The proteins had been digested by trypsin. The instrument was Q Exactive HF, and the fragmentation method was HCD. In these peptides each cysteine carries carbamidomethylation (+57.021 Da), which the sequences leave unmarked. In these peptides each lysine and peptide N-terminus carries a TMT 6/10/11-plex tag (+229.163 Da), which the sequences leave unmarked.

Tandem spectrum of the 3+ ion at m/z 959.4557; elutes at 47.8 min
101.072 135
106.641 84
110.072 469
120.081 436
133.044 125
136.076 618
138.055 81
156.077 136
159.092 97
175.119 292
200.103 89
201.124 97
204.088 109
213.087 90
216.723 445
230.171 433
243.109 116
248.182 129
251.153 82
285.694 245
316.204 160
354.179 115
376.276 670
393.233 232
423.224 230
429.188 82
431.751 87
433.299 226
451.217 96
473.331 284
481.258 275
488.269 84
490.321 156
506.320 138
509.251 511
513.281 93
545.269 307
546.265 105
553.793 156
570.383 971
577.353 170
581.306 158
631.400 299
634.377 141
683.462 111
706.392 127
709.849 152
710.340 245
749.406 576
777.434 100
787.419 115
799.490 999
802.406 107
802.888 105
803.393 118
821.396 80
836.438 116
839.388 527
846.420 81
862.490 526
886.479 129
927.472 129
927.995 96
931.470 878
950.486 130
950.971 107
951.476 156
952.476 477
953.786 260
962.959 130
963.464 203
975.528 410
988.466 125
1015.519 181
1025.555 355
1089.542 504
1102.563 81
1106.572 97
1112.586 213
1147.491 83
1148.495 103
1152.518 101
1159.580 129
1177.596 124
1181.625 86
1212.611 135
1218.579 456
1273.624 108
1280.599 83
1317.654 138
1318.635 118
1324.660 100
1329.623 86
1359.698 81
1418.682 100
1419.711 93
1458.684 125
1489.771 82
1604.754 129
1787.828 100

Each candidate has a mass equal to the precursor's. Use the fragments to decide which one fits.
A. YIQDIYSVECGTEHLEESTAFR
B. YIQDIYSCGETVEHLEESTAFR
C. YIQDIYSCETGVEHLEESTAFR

B: YIQDIYSCGETVEHLEESTAFR. Matched fragment ions of the b and y series: 17 for A, 24 for B and 20 for C.

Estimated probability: 90%
Ion assignments:
101.07 → immonium Q
110.07 → immonium H
120.08 → immonium F
133.04 → immonium C(cam)
136.08 → immonium Y
175.12 → y1
230.17 → cleaved tag
393.23 → b1
506.32 → b2
545.27 → y9 2+
581.31 → y5
634.38 → b3
709.85 → y12 2+
710.34 → y6
749.41 → b4
802.89 → y14 2+
803.39 → y14 2+ M+1
839.39 → y7
862.49 → b5
952.48 → y8
953.79 → prec-NH3 3+
962.96 → b14 2+
963.46 → b14 2+ M+1
1025.56 → b6
1089.54 → y9
1112.59 → b7
1218.58 → y10
1317.65 → y11
1329.62 → b9
1418.68 → y12
1458.68 → b10
1604.75 → y14
1787.83 → b13